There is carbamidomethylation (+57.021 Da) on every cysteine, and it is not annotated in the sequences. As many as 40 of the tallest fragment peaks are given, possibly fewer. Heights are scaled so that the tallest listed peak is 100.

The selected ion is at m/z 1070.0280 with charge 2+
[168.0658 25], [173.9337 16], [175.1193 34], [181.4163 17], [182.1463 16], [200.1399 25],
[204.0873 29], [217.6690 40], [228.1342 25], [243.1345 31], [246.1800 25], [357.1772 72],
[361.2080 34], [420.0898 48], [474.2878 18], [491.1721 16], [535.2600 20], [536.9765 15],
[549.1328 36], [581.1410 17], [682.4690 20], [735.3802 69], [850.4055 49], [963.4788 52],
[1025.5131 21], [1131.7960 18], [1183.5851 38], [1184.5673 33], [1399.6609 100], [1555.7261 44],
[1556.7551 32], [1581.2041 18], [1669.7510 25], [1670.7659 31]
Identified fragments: y1 (175.1193), y4 (535.2600), y6 (735.3802), y7 (850.4055), y8 (963.4788), y10 (1183.5851), y12 (1399.6609), y14 (1555.7261), b2 (243.1345), b3 (357.1772), NI-CO internal (200.1399), NI internal (228.1342)
Hits:
#1 LENINGVTDGYLN[+0.9840]SLCTVR (confidence 99%)
Modifications: deamidation on N13
Calculated mass: 2138.0314 Da
Cleavages seen: 10 of 18
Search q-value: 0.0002
Protein: Desmoplakin (DSP, P15924)
Position in protein: 753-771
Order not shown by the fragments: L1-E2, I4-N5, G6-V7, T8-D9, G10-Y11, S14-L15, C16-V18

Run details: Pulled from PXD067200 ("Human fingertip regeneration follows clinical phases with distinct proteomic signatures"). Species sampled: Homo sapiens. Human fingertip amputations were treated with a silicone finger cap with a reservoir from which wound fluid was collected at regular intervals during regeneration. Wound fluid proteomes were profiled by gel-based LC-MS/MS to characterize four clinically defined regeneration phases (coagulation, hypergranulation, proliferation, epithelialization). Each wound fluid sample was separated on a gel and cut into several regions that were measured separately. The sample: material: wound fluid; clinical group: fingertip amputation wound; treatment: silicone finger cap. Enzyme: trypsin. Instrument | Q Exactive HF.